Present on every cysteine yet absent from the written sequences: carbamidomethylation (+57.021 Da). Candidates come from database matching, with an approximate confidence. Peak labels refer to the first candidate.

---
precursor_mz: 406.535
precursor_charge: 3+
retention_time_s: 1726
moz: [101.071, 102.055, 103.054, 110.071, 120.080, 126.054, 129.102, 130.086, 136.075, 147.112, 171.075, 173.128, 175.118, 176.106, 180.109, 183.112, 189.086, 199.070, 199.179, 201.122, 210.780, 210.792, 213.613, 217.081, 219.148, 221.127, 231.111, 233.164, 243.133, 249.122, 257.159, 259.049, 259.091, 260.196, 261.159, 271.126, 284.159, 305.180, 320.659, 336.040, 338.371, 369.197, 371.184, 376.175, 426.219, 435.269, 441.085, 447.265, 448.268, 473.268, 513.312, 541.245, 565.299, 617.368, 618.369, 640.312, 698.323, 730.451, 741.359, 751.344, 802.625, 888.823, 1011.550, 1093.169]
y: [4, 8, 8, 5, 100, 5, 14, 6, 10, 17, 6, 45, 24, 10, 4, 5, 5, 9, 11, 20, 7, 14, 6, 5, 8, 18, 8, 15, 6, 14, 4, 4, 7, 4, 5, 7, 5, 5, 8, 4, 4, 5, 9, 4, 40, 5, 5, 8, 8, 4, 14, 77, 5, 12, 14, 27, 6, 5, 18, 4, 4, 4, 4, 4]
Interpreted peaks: 102.055 -> a1; 110.071 -> imm(H); 120.080 -> imm(F); 173.128 -> internal SI-CO; 175.118 -> y1; 183.112 -> internal SI-H2O; 189.086 -> a2; 199.070 -> b2-H2O; 201.122 -> internal SI; 213.613 -> y4²⁺; 217.081 -> b2; 221.127 -> internal FT-CO; 231.111 -> internal FT-H2O; 233.164 -> internal IF-CO; 249.122 -> internal FT; 261.159 -> internal IF; 271.126 -> y5²⁺; 320.659 -> y6²⁺; 369.197 -> y3; 371.184 -> y7²⁺; 426.219 -> y4; 541.245 -> y5; 640.312 -> y6; 741.359 -> y7
Leading candidate: ESIFTVDGGHR
Assignment confidence: near certain
Alternatives: none
PTMs: none | Chemical formula: C52H80N16O18 | Calculated monoisotopic mass: 1216.5836 Da | Explained intensity: 64% | Bond coverage: 7 of 10 | Measured neutral mass: 1216.583 Da | Order taken from the database: E1-S2, I3-F4, G9-H10

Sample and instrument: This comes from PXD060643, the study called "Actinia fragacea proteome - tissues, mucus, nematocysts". Sampled organism(s): Actinia fragacea. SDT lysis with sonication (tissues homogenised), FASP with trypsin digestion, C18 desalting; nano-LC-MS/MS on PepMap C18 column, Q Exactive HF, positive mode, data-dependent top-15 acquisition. The sample: extract: SDT buffer protein extract, trypsin digest. Protease used: trypsin. Instrument | Q Exactive HF.